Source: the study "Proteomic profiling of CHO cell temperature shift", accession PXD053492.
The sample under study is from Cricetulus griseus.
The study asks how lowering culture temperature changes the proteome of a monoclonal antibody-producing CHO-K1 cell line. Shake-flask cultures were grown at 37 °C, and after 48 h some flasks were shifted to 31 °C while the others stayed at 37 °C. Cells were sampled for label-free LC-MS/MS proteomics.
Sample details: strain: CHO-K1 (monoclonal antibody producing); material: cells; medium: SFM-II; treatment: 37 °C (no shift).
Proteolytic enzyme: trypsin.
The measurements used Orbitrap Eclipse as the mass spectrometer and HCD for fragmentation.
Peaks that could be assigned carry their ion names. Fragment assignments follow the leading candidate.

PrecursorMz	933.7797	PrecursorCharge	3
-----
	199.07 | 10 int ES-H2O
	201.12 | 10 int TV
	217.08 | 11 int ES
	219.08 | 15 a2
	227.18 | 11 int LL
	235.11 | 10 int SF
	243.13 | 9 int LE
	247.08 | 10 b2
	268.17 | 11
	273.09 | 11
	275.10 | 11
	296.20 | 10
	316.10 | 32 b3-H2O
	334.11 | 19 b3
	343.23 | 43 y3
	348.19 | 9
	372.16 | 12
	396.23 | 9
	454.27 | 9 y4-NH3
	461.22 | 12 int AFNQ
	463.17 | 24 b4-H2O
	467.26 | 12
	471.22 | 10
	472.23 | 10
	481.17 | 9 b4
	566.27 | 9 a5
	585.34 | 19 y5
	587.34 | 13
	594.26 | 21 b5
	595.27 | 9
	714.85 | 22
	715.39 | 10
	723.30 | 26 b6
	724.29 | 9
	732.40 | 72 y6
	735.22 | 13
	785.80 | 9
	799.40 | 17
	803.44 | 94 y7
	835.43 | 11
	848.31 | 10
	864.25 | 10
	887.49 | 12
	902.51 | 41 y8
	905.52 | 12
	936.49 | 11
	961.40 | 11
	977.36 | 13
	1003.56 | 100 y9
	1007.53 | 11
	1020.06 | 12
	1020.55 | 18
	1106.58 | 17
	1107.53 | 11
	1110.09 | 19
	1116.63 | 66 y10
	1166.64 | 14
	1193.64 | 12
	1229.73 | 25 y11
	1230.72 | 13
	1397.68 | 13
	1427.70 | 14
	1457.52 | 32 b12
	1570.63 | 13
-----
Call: DMSFLESDC(cam)DEQLLITVAFNQPVK
Match probability: 0.99
Other contenders: none
Mods: carbamidomethylation on C9 | Molecular formula: C122H191N29O42S2 | Precursor error: +1.1 ppm | Share of listed intensity explained: 62% | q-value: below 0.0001 | Order taken from the database: D1-M2, S7-Q12, N20-Q21, P22-K24